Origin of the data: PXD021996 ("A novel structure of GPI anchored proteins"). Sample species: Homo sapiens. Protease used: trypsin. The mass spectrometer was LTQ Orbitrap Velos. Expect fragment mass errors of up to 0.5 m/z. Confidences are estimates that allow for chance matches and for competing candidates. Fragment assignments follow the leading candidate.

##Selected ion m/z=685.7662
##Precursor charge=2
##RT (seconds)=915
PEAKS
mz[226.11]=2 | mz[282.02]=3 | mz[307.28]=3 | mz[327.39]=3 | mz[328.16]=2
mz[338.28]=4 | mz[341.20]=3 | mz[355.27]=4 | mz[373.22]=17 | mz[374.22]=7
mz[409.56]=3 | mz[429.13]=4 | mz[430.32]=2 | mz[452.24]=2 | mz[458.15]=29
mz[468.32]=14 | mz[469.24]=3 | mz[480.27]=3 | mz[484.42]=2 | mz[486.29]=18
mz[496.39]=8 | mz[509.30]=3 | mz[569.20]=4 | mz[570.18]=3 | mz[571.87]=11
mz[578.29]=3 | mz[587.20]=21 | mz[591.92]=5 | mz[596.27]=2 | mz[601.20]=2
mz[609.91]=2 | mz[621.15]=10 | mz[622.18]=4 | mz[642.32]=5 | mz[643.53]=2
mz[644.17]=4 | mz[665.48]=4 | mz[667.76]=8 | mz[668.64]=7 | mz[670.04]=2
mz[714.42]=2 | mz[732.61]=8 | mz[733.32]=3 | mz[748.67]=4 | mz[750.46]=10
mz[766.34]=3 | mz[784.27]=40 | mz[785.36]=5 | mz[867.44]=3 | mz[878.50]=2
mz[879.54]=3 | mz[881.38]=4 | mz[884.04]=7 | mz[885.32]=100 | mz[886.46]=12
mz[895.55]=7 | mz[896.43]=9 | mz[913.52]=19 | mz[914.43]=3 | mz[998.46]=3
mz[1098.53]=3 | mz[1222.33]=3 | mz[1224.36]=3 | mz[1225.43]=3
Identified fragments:
b2-H2O	226.11
y2	307.28
b3-H2O	355.27
b3	373.22
y3	458.15
b4-H2O	468.32
b4	486.29
b5-H2O	569.20
b5	587.20
y4	621.15
y4 isotope	622.18
b6-NH3	733.32
b6	750.46
y5	784.27
y5 isotope	785.36
y6-H2O	867.44
y6	885.32
y6 isotope	886.46
b7-NH3	896.43
b7	913.52
b7 isotope	914.43
y7	998.46
Leading candidate: ENELTYYC[Trioxidation]C[Carbamidomethyl]K (90%)
PTMs: trioxidation on C8 and carbamidomethylation on C9; Molecular formula: C56H83N13O23S2; Theoretical neutral mass: 1369.5166 Da; Error: +0.9 ppm; Protein: CD59 glycoprotein (CD59, P13987); Residues: 81-90; Taxon: Homo sapiens; Neutral mass: 1369.518 Da; Residues whose order the peaks leave open: E1-E3, C9-K10